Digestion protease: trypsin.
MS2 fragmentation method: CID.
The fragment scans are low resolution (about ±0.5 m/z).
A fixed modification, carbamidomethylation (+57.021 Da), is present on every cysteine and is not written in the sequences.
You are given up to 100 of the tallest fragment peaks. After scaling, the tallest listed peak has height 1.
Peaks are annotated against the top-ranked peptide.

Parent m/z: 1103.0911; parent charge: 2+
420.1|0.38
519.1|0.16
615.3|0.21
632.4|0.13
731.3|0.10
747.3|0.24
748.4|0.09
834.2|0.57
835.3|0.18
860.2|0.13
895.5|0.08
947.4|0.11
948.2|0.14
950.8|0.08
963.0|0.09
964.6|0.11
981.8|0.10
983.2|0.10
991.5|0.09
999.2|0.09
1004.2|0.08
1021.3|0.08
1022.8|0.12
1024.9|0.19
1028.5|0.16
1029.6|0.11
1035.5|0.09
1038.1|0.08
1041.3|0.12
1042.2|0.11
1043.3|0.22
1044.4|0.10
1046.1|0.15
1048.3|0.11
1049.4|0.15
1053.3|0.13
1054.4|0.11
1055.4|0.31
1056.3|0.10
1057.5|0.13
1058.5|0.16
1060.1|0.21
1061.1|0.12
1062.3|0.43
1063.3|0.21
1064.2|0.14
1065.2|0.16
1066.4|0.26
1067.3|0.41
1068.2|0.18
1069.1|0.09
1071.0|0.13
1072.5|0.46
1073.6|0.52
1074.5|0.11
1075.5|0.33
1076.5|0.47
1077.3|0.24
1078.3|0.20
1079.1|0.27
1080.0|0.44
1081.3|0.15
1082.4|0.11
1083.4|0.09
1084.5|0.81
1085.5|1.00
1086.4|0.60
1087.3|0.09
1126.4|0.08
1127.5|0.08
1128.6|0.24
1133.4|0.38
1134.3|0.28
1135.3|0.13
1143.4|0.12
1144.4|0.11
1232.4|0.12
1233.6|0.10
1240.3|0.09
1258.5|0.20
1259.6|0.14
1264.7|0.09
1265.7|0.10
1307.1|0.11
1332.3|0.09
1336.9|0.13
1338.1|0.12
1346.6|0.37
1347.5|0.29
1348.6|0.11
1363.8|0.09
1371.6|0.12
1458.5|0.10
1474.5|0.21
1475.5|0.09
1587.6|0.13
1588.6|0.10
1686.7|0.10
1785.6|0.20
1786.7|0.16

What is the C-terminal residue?
Arginine, symbol R.

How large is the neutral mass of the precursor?
M = (m/z − 1.00728) × 2 = 2204.168 Da.

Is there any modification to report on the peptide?
No, there is none to report.

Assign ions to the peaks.
* 420.1 = y4
* 519.1 = y5 +V
* 632.4 = y6 +L
* 747.3 = y7 +D
* 834.2 = y8 +S
* 947.4 = y9 +L
* 1062.3 = y10 +D
* 1133.4 = y11 +A
* 1232.4 = y12 +V
* 1346.6 = y13 +N
* 1474.5 = y14 +Q
* 731.3 = b6
* 1072.5 = b9 +QNV
* 1143.4 = b10 +A
* 1258.5 = b11 +D
* 1371.6 = b12 +L
* 1686.7 = b15 +SDL
* 1055.4 = b9-NH3
* 748.4 = y7+i
* 835.3 = y8+i
* 1056.3 = b9-NH3+i
* 1063.3 = y10+i
* 1134.3 = y11+i
* 1259.6 = b11+i
* 1347.5 = y13+i
* 1475.5 = y14+i

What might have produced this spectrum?
1. LYDLLLQNVADLSDLVTSGR [0.99]

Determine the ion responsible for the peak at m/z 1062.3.
The peak at m/z 1062.3 belongs to y10, i.e. the last 10 residues (DLSDLVTSGR), charge 1+.

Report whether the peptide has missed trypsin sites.
Count: 0.

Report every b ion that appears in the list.
b6, b9, b10, b11, b12 and b15.